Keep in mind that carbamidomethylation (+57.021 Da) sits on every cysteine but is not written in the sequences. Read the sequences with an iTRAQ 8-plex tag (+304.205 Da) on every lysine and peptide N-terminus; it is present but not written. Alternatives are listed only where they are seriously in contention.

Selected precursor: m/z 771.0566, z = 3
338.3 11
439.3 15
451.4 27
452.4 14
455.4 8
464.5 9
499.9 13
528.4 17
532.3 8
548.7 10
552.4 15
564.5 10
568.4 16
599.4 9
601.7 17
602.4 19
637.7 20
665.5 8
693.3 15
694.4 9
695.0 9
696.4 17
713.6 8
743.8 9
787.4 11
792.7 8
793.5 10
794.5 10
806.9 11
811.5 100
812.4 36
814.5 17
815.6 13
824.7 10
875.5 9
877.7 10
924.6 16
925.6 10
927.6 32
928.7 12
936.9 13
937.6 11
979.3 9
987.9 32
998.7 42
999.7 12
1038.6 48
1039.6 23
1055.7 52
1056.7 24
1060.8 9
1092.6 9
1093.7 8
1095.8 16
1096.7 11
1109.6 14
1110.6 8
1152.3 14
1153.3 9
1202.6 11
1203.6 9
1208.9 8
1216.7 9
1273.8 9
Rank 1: FFNTLAGFANIDQETYR (0.99)
Modifications: only the fixed ones
Theoretical neutral mass: 2310.1588 Da
Precursor error: -4.7 ppm
Explained intensity: 60%
Bond coverage: 14 of 16
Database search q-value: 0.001
Protein match: Protein-tyrosine kinase 2-beta (Ptk2b, P70600)
Position in protein: 250-266
Observed mass: 2310.148 Da
Order taken from the database: F1-F2, Y16-R17
Fragment annotation: 338.3 y2 +YR; 439.3 y3 +T; 568.4 y4 +E; 696.4 y5 +Q; 811.5 y6 +D; 924.6 y7 +I; 1038.6 y8 +N; 1109.6 y9 +A; 693.3 y12^2+ +AGF; 599.4 b2 +FF; 713.6 b3 +N; 814.5 b4 +T; 927.6 b5 +L; 998.7 b6 +A; 1055.7 b7 +G; 1273.8 b9 +FA; 637.7 b9^2+; 987.9 b15^2+; 793.5 y6-H2O; 1092.6 y9-NH3; 812.4 y6 isotope; 925.6 y7 isotope; 928.7 b5 isotope; 999.7 b6 isotope; 1039.6 y8 isotope; 1056.7 b7 isotope; 1093.7 y9-NH3 isotope; 1110.6 y9 isotope

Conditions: The origin of the sample is Rattus rattus. Recorded for this sample: material: INS-1E insulinoma cells; strain: INS-1E. enzyme=trypsin. Instrument = LTQ Orbitrap Velos; fragmentation = CID. Low-resolution MS/MS; allow 0.5 m/z on fragment masses.